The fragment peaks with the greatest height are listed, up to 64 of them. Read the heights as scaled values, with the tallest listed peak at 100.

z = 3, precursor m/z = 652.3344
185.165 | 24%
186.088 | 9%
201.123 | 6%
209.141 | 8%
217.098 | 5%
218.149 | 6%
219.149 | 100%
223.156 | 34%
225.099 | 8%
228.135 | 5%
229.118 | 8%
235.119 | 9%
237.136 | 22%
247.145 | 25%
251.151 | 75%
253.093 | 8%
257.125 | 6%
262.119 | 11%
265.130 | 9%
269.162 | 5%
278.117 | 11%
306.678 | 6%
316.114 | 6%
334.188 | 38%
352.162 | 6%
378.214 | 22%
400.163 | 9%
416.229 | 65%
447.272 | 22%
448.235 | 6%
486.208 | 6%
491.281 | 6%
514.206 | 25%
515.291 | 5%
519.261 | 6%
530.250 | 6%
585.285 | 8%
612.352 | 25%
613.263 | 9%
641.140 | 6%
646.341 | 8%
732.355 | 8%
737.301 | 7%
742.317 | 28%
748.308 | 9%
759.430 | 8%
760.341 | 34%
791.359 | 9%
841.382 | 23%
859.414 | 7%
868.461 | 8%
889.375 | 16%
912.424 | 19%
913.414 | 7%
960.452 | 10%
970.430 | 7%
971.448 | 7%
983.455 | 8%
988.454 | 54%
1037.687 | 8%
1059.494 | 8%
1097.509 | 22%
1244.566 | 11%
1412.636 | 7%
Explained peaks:
a2 219.149
b2 247.145
int(AAN) 257.125
y5(2+) 306.678
int(PVH) 334.188
int(DHV) 352.162
int(FDH) 400.163
y3 416.229
int(PVHL) 447.272
int(NFDH) 514.206
y5 612.352
b6 760.341
b7 859.414
y8 868.461
a8 960.452
b8 988.454
Leading candidate: VFNFDHVEVAANPVHLF
Chance of being right: 99%
Modified residues: none
Elemental formula: C93H131N23O24
Precursor mass error: +3.9 ppm
Share of listed intensity explained: 44%
Backbone bonds with an ion: 7 of 16
Measured neutral mass: 1953.981 Da
Residues whose order the peaks leave open: V1-F2, N3-H6, A10-N12, P13-V14, H15-F17

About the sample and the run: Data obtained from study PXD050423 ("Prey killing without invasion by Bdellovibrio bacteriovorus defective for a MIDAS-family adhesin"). Urea denaturation, TCEP reduction, chloroacetamide alkylation, LysC and trypsin digestion, C18 stage-tip desalting; nanoLC (C18, 120 min gradient) on Q Exactive, DDA, HCD. The sample: organism: Escherichia coli prey with Bdellovibrio bacteriovorus predator; strain: B. bacteriovorus HD100 Δbd0875 on E. coli S17-1; material: empty bdelloplasts enriched by Percoll gradient; genotype: predator deletion of bd0875 (MIDAS adhesin). Proteolysis was carried out with trypsin. Instrument: Q Exactive (fragmentation by HCD).